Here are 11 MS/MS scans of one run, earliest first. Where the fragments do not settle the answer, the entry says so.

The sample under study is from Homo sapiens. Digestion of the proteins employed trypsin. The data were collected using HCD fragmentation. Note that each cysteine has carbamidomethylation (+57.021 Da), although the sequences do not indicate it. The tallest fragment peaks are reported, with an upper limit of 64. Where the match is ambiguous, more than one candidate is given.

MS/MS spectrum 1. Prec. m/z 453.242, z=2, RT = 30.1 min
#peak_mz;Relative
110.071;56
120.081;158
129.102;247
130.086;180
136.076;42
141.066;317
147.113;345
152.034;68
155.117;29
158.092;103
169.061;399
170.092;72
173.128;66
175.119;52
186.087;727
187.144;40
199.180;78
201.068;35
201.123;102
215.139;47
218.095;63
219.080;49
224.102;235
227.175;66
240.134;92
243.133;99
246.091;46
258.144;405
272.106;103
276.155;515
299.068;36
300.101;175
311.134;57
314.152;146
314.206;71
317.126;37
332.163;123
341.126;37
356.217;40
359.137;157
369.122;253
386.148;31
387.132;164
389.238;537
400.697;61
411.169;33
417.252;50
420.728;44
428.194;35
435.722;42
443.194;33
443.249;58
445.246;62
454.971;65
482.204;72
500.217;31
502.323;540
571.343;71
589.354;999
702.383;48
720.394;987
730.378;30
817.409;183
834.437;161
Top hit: ANMSIIEK
Assignment confidence: very strong, 99%
Other possibilities: n/a
Peak annotations: 589.354 -> y5+, 720.394 -> y6+, 186.087 -> b2+, 502.323 -> y4+, 389.238 -> y3+, 276.155 -> y2+, 258.144 -> y2-H2O+, 169.061 -> b2-NH3+, 147.113 -> y1+, 129.102 -> y1-H2O+, 817.409 -> y7-NH3+, 130.086 -> y1-NH3+, 300.101 -> b3-NH3+, 387.132 -> b4-NH3+, 834.437 -> y7+, 314.152 -> int. MSI-H2O, 332.163 -> int. MSI, 158.092 -> a2+, 201.123 -> int. SI, 243.133 -> int. IE, 199.180 -> int. II-CO, 571.343 -> y5-H2O+, 314.206 -> int. SII, 227.175 -> int. II, 173.128 -> int. SI-CO, 218.095 -> int. NM-CO, 445.246 -> int. MSII, 443.249 -> int. SIIE, 219.080 -> int. MS, 702.383 -> y6-H2O+, 215.139 -> int. IE-CO, 246.091 -> int. NM, 356.217 -> int. IIE, 317.126 -> b3+, 201.068 -> int. MS-H2O, 386.148 -> b4-H2O+, 500.217 -> b5-NH3+

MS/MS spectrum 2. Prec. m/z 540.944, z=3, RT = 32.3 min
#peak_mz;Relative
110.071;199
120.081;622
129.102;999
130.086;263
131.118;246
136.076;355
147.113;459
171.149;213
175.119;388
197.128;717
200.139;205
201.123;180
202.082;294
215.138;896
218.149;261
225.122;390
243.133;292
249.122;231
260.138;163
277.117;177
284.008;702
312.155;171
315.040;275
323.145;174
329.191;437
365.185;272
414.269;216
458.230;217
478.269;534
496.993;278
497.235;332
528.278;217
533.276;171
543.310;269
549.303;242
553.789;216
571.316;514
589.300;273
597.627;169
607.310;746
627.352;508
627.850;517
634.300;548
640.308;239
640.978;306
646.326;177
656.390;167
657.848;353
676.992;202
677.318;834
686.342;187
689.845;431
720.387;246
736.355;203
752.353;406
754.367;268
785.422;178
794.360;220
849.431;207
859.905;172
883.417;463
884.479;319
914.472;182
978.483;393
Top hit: ELSNAKEELELM(ox)AK
Assignment confidence: very strong, 99%
Other possibilities: n/a
Peak annotations: 129.102 -> y1-H2O+, 215.138 -> a2+, 607.310 -> y5+, 478.269 -> y4+, 883.417 -> b8-H2O+, 147.113 -> y1+, 689.845 -> y12++, 978.483 -> y8+, 225.122 -> b2-H2O+, 657.848 -> y12-CH4SO++, 497.235 -> b5-H2O+, 243.133 -> b2+, 589.300 -> y10++, 365.185 -> y3+, 543.310 -> y5-CH4SO+, 754.367 -> b7-H2O+, 130.086 -> y1-NH3+, 218.149 -> y2+, 720.387 -> y6+, 553.789 -> y9++, 414.269 -> y4-CH4SO+, 849.431 -> y7+, 200.139 -> y2-H2O+, 201.123 -> y2-NH3+, 646.326 -> y11++, 312.155 -> b3-H2O+

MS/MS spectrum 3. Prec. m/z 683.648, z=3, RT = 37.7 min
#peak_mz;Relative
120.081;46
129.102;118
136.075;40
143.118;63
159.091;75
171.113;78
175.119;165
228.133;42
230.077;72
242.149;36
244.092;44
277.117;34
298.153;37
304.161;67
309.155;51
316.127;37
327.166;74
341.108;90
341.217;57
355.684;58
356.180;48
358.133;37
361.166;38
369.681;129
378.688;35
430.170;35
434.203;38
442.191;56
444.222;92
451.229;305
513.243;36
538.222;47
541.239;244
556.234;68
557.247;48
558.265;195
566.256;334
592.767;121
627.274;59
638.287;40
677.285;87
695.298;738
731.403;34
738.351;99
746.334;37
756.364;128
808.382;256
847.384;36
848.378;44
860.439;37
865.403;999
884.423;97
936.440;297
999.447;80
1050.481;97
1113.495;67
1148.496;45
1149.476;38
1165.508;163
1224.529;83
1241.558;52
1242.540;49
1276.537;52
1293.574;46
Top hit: KWENPTQN(deam)NAGLEDFER
Assignment confidence: very strong, 99%
Other possibilities: n/a
Peak annotations: 865.403 -> y7+, 695.298 -> y5+, 566.256 -> y4+, 451.229 -> y3+, 936.440 -> y8+, 808.382 -> y6+, 541.239 -> b4-NH3+, 558.265 -> b4+, 175.119 -> y1+, 1165.508 -> y10+, 369.681 -> b6-H2O++, 756.364 -> b6+, 592.767 -> b10++, 738.351 -> b6-H2O+, 884.423 -> b7+, 1050.481 -> y9+, 444.222 -> b3+, 677.285 -> y5-H2O+, 1224.529 -> b11-NH3+, 999.447 -> b8+, 171.113 -> int. GL, 159.091 -> immonium W, 327.166 -> int. PTQ, 230.077 -> int. N(deam)N, 556.234 -> int. PTQN(deam)N, 1113.495 -> b9+, 304.161 -> y2+, 143.118 -> int. GL-CO, 627.274 -> int. PTQN(deam)NA, 442.191 -> int. ENPT, 1276.537 -> y11-NH3+, 1241.558 -> b11+, 309.155 -> int. PTQ-H2O, 557.247 -> b9++, 120.081 -> immonium F, 1293.574 -> y11+, 244.092 -> int. EN, 848.378 -> y7-NH3+, 638.287 -> b5-NH3+, 434.203 -> y3-NH3+, 358.133 -> int. QN(deam)N, 316.127 -> int. WE, 746.334 -> y13++, 298.153 -> b2-NH3+, 242.149 -> int. AGL, 430.170 -> int. WEN, 378.688 -> b6++, 277.117 -> int. FE

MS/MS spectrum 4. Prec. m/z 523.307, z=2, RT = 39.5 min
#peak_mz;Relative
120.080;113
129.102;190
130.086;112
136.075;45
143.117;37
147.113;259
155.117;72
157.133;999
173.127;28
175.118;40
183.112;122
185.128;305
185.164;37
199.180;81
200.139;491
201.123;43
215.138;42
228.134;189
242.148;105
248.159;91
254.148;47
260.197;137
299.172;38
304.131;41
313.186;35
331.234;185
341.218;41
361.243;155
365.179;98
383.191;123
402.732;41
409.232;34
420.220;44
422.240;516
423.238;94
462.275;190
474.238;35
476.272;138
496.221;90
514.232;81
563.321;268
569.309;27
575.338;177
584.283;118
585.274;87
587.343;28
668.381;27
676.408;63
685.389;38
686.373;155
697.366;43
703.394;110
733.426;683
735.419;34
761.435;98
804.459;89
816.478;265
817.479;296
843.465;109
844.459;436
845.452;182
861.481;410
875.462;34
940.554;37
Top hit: AIQGLTMALK
Assignment confidence: very strong, 99%
Other possibilities: n/a
Peak annotations: 157.133 -> a2+, 733.426 -> y7+, 422.240 -> y8-H2O++, 844.459 -> y8-NH3+, 861.481 -> y8+, 185.128 -> b2+, 563.321 -> y5+, 147.113 -> y1+, 129.102 -> y1-H2O+, 462.275 -> y4+, 331.234 -> y3+, 260.197 -> y2+, 130.086 -> y1-NH3+, 242.148 -> int. IQ, 676.408 -> y6+, 697.366 -> b7-H2O+, 215.138 -> int. LT, 304.131 -> int. TMA, 299.172 -> int. IQG, 313.186 -> b3+
Probable co-eluting peptide: NLLQVDLTK/2 at m/z 522.31, with 228.134 -> b2+, 248.159 -> y2+, 341.218 -> b3+, 361.243 -> y3+, 476.272 -> y4+, 575.338 -> y5+, 703.394 -> y6+, 816.478 -> y7+

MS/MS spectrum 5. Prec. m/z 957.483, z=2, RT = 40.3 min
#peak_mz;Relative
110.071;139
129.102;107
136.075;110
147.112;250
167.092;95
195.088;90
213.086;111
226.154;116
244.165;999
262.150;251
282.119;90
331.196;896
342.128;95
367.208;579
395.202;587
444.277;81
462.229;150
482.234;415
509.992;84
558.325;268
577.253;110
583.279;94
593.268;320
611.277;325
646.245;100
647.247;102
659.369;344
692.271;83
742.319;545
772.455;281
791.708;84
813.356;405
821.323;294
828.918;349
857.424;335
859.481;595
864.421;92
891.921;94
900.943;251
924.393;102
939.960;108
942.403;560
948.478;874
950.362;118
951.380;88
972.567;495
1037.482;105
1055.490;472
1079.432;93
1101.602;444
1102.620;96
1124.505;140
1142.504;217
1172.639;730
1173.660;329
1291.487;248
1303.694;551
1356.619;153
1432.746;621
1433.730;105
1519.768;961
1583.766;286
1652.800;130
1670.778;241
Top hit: ISGHSEMAELSLTNISPK
Assignment confidence: very strong, 99%
Other possibilities: n/a
Peak annotations: 244.165 -> y2+, 1519.768 -> y14+, 331.196 -> y3+, 948.478 -> p-H2O++, 1172.639 -> y11+, 1432.746 -> y13+, 859.481 -> y8+, 395.202 -> b4+, 367.208 -> a4+, 942.403 -> b9+, 1303.694 -> y12+, 742.319 -> b7+, 972.567 -> y9+, 1055.490 -> b10+, 1101.602 -> y10+, 482.234 -> b5+, 813.356 -> b8+, 828.918 -> y15++, 659.369 -> y6+, 857.424 -> y16++, 611.277 -> b6+, 593.268 -> b6-H2O+, 1583.766 -> b15+, 772.455 -> y7+, 558.325 -> y5+, 900.943 -> y17++, 147.112 -> y1+, 1670.778 -> b16+, 1142.504 -> b11+, 1124.505 -> b11-H2O+, 110.071 -> immonium H, 1652.800 -> b16-H2O+, 226.154 -> y2-H2O+, 129.102 -> y1-H2O+, 1037.482 -> b10-H2O+, 924.393 -> b9-H2O+, 167.092 -> int. GH-CO, 583.279 -> a6+, 891.921 -> y17-H2O++, 195.088 -> int. GH, 282.119 -> int. SGH, 444.277 -> y4+

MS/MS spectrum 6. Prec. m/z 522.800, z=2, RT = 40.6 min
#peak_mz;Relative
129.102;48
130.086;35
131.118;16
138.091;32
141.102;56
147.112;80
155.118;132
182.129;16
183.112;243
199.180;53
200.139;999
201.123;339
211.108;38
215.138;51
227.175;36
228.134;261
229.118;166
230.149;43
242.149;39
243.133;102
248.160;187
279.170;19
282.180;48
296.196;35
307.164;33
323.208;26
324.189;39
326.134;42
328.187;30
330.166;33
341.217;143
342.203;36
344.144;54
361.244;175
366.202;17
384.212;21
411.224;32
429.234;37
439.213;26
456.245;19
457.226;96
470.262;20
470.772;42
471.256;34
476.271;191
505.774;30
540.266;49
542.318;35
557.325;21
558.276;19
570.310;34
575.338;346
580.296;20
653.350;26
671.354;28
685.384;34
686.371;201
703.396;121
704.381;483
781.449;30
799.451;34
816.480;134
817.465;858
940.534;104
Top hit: NLLQ(deam)VDLTK
Assignment confidence: moderate, 70%
Other possibilities: N(deam)LLQVDLTK (very weak, 25%)
Too few site-determining ions to place the modification firmly.
Peak annotations (first sequence): 200.139 -> a2+, 817.465 -> y7+, 704.381 -> y6+, 575.338 -> y5+, 201.123 -> int. Q(deam)V-CO, 228.134 -> b2+, 686.371 -> y6-H2O+, 476.271 -> y4+, 248.160 -> y2+, 361.244 -> y3+, 229.118 -> int. Q(deam)V, 341.217 -> b3+, 243.133 -> int. LQ(deam), 457.226 -> int. LQ(deam)VD, 147.112 -> y1+, 344.144 -> int. Q(deam)VD, 199.180 -> int. LL-CO, 215.138 -> int. LT, 129.102 -> y1-H2O+, 230.149 -> y2-H2O+, 324.189 -> b3-NH3+, 211.108 -> b2-NH3+, 429.234 -> int. VDLT, 227.175 -> int. LL, 342.203 -> int. LQ(deam)V, 130.086 -> y1-NH3+, 799.451 -> y7-H2O+, 330.166 -> int. DLT, 328.187 -> int. VDL, 323.208 -> b3-H2O+, 557.325 -> y5-H2O+, 470.262 -> b4+, 279.170 -> y5-H2O++

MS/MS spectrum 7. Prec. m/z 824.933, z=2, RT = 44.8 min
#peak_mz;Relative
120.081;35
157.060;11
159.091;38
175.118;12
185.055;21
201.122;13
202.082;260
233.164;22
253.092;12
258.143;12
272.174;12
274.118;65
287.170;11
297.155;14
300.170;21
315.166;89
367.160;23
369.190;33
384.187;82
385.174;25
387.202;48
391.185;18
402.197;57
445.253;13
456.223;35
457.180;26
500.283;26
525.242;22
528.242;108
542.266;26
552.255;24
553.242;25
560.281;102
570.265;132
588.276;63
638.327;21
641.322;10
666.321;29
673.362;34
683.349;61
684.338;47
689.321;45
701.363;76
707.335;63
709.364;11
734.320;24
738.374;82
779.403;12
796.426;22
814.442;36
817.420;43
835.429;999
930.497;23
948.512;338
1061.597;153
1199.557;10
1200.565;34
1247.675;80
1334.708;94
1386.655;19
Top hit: SNISWILPPIHDEK
Assignment confidence: strong, 90%
Other possibilities: n/a
Peak annotations: 835.429 -> y7+, 948.512 -> y8+, 202.082 -> b2+, 1061.597 -> y9+, 570.265 -> b5-H2O+, 528.242 -> y4+, 560.281 -> a5+, 1334.708 -> y11+, 315.166 -> b3+, 384.187 -> b4-H2O+, 738.374 -> y6+, 1247.675 -> y10+, 701.363 -> b6+, 274.118 -> int. SW, 588.276 -> b5+, 683.349 -> b6-H2O+, 402.197 -> b4+, 387.202 -> int. ISW, 684.338 -> b6-NH3+, 689.321 -> int. PPIHDE, 817.420 -> y7-H2O+, 159.091 -> immonium W, 814.442 -> b7+, 673.362 -> a6+, 369.190 -> int. ISW-H2O, 500.283 -> int. ISWI, 385.174 -> b4-NH3+, 930.497 -> y8-H2O+, 796.426 -> b7-H2O+, 300.170 -> int. WI, 185.055 -> b2-NH3+, 391.185 -> y3+, 297.155 -> b3-H2O+, 201.122 -> int. IS, 445.253 -> int. PPIH, 253.092 -> int. HD, 272.174 -> int. WI-CO, 258.143 -> y2-H2O+, 287.170 -> a3+, 641.322 -> y5+

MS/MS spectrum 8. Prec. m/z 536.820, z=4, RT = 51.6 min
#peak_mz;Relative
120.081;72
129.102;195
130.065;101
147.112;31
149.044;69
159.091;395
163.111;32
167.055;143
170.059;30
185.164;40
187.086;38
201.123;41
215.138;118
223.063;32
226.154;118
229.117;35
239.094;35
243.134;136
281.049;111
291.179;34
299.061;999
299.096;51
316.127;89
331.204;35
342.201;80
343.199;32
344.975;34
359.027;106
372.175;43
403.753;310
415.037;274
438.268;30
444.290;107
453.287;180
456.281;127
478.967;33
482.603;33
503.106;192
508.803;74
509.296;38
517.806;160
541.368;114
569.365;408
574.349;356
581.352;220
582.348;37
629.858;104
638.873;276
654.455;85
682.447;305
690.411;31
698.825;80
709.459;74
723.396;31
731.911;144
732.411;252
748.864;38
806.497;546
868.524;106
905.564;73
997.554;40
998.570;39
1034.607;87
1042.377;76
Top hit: KVDLIIWEIEVPKHLVGR
Assignment confidence: very strong, 99%
Other possibilities: n/a
Peak annotations: 806.497 -> y7+, 569.365 -> b5+, 159.091 -> immonium W, 574.349 -> y10++, 403.753 -> y7++, 682.447 -> b6+, 638.873 -> y11++, 732.411 -> y12++ isotope, 581.352 -> y5+, 453.287 -> y8++, 517.806 -> y9++, 731.911 -> y12++, 243.134 -> int. EI, 456.281 -> b4+, 215.138 -> int. EI-CO, 226.154 -> int. PK, 541.368 -> a5+, 444.290 -> y4+, 868.524 -> b7+, 629.858 -> y11-H2O++, 316.127 -> int. WE, 1034.607 -> y9+, 654.455 -> a6+, 342.201 -> int. DLI, 508.803 -> y9-H2O++, 905.564 -> y8+, 372.175 -> int. EIE, 201.123 -> int. DL-CO, 509.296 -> y9-NH3++, 229.117 -> int. DL, 331.204 -> y3+, 291.179 -> y5++, 343.199 -> b3+, 723.396 -> y12-NH3++, 438.268 -> b4-H2O+

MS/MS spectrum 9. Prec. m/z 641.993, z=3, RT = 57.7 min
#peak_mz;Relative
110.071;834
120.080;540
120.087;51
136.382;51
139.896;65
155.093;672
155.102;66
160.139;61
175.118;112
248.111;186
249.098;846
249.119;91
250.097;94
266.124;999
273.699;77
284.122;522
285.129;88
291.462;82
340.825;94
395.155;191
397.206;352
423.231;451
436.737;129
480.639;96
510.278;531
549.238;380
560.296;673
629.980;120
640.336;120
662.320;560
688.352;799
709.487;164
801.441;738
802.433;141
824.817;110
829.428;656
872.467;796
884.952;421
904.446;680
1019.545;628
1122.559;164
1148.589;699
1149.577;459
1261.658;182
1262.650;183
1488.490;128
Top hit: HQPADLLEFALQHFTR isolated at M+1
Assignment confidence: strong, 90%
Other possibilities: n/a
Peak annotations: 266.124 -> b2+, 249.098 -> b2-NH3+, 110.071 -> immonium H, 688.352 -> y5+, 872.467 -> y7+, 801.441 -> y6+, 1148.589 -> y9+, 904.446 -> b8+, 560.296 -> y4+, 829.428 -> y14++, 1019.545 -> y8+, 662.320 -> b6+, 120.080 -> immonium F, 510.278 -> y8++, 284.122 -> int. PAD, 423.231 -> y3+, 884.952 -> y15-NH3++, 549.238 -> b5+, 397.206 -> int. PADL, 248.111 -> b2-H2O+, 1261.658 -> y10+, 1122.559 -> b10+, 436.737 -> y7++, 175.118 -> y1+

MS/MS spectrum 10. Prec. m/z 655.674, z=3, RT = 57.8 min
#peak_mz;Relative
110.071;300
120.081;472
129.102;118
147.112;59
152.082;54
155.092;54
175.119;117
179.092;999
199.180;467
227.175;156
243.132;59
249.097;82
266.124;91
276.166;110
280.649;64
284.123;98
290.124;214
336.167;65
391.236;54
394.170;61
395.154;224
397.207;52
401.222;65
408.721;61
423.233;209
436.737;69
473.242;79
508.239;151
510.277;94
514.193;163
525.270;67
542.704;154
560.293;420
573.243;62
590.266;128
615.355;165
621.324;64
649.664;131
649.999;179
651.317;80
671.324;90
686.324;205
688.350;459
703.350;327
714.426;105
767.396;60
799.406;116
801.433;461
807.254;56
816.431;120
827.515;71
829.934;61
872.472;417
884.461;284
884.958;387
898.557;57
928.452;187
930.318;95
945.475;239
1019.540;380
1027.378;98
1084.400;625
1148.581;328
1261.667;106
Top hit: (ac)-HQPADLLEFALQHFTR
Assignment confidence: strong, 90%
Other possibilities: n/a
Peak annotations: 120.081 -> immonium F, 199.180 -> int. LL-CO, 801.433 -> y6+, 688.350 -> y5+, 560.293 -> y4+, 872.472 -> y7+, 884.958 -> y15-NH3++, 1019.540 -> y8+, 1148.581 -> y9+, 110.071 -> immonium H, 884.461 -> y15-H2O++, 290.124 -> b2-H2O+, 423.233 -> y3+, 686.324 -> b6-H2O+, 928.452 -> b8-H2O+, 649.999 -> p-NH3+++, 227.175 -> int. LL, 649.664 -> p-H2O+++, 175.119 -> y1+, 799.406 -> b7-H2O+, 276.166 -> y2+, 1261.667 -> y10+, 284.123 -> int. PAD, 510.277 -> y8++, 266.124 -> int. QH, 671.324 -> y5-NH3+, 436.737 -> y7++, 401.222 -> y6++, 336.167 -> y5-NH3++, 280.649 -> y4++, 573.243 -> b5-H2O+, 243.132 -> int. LE, 152.082 -> a1+, 397.207 -> int. PADL

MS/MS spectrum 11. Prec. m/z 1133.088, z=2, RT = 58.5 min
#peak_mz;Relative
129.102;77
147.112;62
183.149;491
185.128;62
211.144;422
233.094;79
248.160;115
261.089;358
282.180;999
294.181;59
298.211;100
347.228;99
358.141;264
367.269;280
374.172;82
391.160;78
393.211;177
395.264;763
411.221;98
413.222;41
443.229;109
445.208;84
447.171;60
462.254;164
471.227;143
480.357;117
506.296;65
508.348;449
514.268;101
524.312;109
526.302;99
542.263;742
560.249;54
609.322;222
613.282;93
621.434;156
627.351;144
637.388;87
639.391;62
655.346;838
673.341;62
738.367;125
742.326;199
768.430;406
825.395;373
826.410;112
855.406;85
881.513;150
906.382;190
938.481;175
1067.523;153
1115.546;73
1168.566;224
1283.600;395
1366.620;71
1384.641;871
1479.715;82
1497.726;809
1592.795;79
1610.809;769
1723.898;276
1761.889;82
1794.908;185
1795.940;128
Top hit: MEPIAIIITDTEISEFDVTK
Assignment confidence: strong, 90%
Other possibilities: n/a
Peak annotations: 282.180 -> int. PIA, 1384.641 -> y12+, 655.346 -> b6+, 1497.726 -> y13+, 1610.809 -> y14+, 395.264 -> int. PIAI, 542.263 -> b5+, 183.149 -> int. PI-CO, 508.348 -> int. PIAII, 211.144 -> int. PI, 768.430 -> b7+, 1283.600 -> y11+, 825.395 -> y7+, 261.089 -> b2+, 1723.898 -> y15+, 358.141 -> b3+, 1168.566 -> y10+, 609.322 -> y5+, 938.481 -> y8+, 462.254 -> y4+, 621.434 -> int. PIAIII, 1067.523 -> y9+, 881.513 -> b8+, 627.351 -> a6+, 471.227 -> b4+, 738.367 -> y6+, 248.160 -> y2+, 443.229 -> a4+, 514.268 -> a5+, 298.211 -> int. IAI, 347.228 -> y3+, 411.221 -> int. EPIA, 1479.715 -> y13-H2O+, 1592.795 -> y14-H2O+, 233.094 -> a2+, 129.102 -> y1-H2O+, 1366.620 -> y12-H2O+, 147.112 -> y1+, 185.128 -> int. IA, 447.171 -> int. TDTE